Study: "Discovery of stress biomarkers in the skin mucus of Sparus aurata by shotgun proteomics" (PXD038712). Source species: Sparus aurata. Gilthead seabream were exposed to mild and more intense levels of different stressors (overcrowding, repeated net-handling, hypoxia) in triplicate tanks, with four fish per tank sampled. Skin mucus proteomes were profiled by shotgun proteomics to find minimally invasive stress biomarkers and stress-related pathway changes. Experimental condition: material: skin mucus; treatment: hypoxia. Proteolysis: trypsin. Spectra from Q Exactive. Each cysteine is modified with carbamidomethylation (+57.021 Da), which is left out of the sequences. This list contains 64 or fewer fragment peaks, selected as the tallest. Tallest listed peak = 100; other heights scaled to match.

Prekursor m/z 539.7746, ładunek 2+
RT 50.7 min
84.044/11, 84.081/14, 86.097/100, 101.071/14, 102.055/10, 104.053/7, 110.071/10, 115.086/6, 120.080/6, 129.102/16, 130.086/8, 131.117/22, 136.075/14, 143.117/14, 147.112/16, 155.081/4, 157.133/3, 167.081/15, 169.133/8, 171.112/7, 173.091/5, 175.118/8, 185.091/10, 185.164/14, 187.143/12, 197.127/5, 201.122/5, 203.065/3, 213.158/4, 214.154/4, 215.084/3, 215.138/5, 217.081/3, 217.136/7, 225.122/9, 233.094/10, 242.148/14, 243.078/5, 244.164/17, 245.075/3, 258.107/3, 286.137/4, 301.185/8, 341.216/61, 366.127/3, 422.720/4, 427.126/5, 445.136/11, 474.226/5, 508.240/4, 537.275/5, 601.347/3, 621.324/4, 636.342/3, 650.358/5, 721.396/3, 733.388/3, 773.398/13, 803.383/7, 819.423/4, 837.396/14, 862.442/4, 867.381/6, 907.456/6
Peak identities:
147.11,y1 +K
508.24,y4 +DM[+15.9949]V
621.32,y5 +I
837.40,y7 +SE
242.15,b2 +LQ
129.10,y1-H2O
130.09,y1-NH3
773.40,y7-CH4SO
474.23,y8-H2O++
225.12,b2-NH3
214.15,a2
301.19,a3
84.04,immonium E-H2O
84.08,immonium K-NH3
86.10,immonium L/I
101.07,immonium Q
102.06,immonium E
104.05,immonium M
Sequences that fit: {"LQSEIDM[+15.9949]VK": 0.99}
Modifications: oxidation on M7 | Elemental formula: C45H79N11O17S | Calculated mass: 1077.5376 Da | Precursor mass error: -2.7 ppm | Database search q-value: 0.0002 | Protein: Keratin, type II cytoskeletal 8-like (LOC115583920, A0A671XHD7) | Location: 386-394 | Order not fixed by the main ion series: L1-Q2, S3-E4, D6-V8